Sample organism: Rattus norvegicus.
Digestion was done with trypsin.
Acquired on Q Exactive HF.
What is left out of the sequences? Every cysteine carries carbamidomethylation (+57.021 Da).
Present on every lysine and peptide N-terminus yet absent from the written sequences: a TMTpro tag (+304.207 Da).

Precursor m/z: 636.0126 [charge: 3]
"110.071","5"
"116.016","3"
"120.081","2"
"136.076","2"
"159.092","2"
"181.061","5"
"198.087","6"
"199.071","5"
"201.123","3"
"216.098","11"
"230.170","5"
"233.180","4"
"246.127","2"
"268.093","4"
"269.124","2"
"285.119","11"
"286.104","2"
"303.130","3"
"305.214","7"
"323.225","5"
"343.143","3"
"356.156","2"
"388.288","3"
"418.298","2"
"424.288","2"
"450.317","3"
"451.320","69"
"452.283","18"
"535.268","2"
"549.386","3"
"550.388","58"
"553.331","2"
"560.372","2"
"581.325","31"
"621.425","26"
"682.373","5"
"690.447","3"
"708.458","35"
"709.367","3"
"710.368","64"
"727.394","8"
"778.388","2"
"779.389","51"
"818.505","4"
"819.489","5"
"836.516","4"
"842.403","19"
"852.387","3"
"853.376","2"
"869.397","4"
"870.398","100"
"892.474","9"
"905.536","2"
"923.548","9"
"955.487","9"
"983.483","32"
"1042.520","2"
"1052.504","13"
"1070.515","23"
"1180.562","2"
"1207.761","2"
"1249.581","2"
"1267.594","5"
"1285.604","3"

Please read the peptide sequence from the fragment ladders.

Since the precursor at m/z 636.0126 has charge 3+, its neutral mass is 1905.016 Da.

y-ion ladder, read starting at the C-terminus, from H2O plus a proton (19.018):
y1 451.320: +432.302 = K(+304.21)
y2 550.388: +99.068 = V
y3 621.425: +71.037 = A
y4 708.458: +87.033 = S
y5 836.516: +128.058 = Q
y6 923.548: +87.032 = S
Delta mass, final y ion to intact peptide (MH+): 982.48 = a gap that this step does not resolve

b series, reading in from the N-terminus, initial value a proton (1.007):
b1 452.283: +451.276 = F with the terminal +304.21
b2 581.325: +129.042 = E
b3 710.368: +129.043 = E
b4 870.398: +160.030 = C(+57.02)
b5 983.483: +113.085 = L/I
b6 1070.515: +87.032 = S
b8 1285.604: +215.089 = possibly N + T, or Q + S (order not shown)
From the end of the b ladder to the whole peptide (MH+, less water): 602.41 = a gap that this step does not resolve

The matched peptide reads FEECISQSAVK and has a calculated mass of 1905.016 Da. Telling L from I takes more than these masses.

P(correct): 0.99
Matched peaks: 451.320 -> y1, 550.388 -> y2, 621.425 -> y3, 708.458 -> y4, 836.516 -> y5, 923.548 -> y6, 452.283 -> b1, 581.325 -> b2, 710.368 -> b3, 870.398 -> b4, 983.483 -> b5, 1070.515 -> b6, 1285.604 -> b8, 690.447 -> y4-H2O, 818.505 -> y5-H2O, 819.489 -> y5-NH3, 905.536 -> y6-H2O, 852.387 -> b4-H2O, 1052.504 -> b6-H2O, 1180.562 -> b7-H2O, 1267.594 -> b8-H2O, 424.288 -> a1, 553.331 -> a2, 682.373 -> a3, 842.403 -> a4, 955.487 -> a5, 1042.520 -> a6, 198.087 -> internal-SQ-H2O, 201.123 -> internal-IS, 216.098 -> internal-SQ, 285.119 -> internal-SQS-H2O, 303.130 -> internal-SQS, 120.081 -> F immonium, 305.214 -> cleaved tag